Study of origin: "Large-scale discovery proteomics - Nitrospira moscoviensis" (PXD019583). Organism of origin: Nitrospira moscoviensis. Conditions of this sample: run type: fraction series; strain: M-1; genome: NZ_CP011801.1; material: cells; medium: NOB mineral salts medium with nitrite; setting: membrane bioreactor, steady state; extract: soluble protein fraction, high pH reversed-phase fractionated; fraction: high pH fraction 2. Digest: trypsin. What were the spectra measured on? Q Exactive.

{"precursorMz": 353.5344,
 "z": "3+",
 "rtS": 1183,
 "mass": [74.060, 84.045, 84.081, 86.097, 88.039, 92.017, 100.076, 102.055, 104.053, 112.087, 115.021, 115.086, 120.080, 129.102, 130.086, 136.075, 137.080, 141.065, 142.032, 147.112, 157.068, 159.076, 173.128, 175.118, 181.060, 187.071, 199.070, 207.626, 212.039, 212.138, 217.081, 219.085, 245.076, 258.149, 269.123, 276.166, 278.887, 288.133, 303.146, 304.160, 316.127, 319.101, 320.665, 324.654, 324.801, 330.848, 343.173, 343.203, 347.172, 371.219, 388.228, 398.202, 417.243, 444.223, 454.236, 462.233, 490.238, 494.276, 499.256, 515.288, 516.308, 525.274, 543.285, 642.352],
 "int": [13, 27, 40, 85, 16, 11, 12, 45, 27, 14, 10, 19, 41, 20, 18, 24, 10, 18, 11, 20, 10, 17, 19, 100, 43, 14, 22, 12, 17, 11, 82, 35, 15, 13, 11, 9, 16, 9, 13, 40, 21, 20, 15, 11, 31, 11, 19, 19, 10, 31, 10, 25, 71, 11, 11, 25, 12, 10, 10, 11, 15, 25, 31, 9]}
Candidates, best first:
1. ADRVTVLER (99%)
Modifications: none
Elemental formula: C44H79N15O15
Calculated mass: 1057.5880 Da
Error: -6.3 ppm
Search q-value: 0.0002
Organism: Nitrospira moscoviensis
Neutral mass: 1057.581 Da
Order not shown by the fragments: V4-T5
Ions assigned: y1+ at 175.118, y2+ at 304.160, y3+ at 417.243, y4+ at 516.308, y8++ at 494.276, b2+ at 187.071, b3+ at 343.173, b5+ at 543.285, b6+ at 642.352, b5-H2O+ at 525.274, a2+ at 159.076, a5+ at 515.288, immonium T at 74.060, immonium E-H2O at 84.045, immonium L/I at 86.097, immonium D at 88.039, immonium E at 102.055, immonium R-NH3 at 112.087